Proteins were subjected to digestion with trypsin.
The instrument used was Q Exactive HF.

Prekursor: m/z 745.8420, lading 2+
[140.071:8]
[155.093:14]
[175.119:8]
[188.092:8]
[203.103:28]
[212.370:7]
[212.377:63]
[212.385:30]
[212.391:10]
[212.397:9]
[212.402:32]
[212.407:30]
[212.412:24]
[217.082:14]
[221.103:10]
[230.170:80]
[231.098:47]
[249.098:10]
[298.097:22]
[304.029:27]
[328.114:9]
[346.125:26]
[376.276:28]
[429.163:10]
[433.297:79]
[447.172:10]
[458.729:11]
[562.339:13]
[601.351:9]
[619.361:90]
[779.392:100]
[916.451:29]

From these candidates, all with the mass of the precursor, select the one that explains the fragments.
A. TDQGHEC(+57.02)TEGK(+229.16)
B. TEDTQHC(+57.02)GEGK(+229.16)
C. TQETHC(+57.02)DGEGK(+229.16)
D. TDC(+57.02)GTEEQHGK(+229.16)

TEDTQHC(+57.02)GEGK(+229.16), listed as B.

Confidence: high
Peak assignments: 376.28 = y1 | 433.30 = y2 | 562.34 = y3 | 619.36 = y4 | 779.39 = y5 | 916.45 = y6 | 458.73 = y6 2+ | 231.10 = b2 | 346.13 = b3 | 447.17 = b4 | 601.35 = y4-H2O | 328.11 = b3-H2O | 429.16 = b4-H2O | 203.10 = a2 | 217.08 = internal-DT | 298.10 = internal-HC(+57.02) | 230.17 = cleaved tag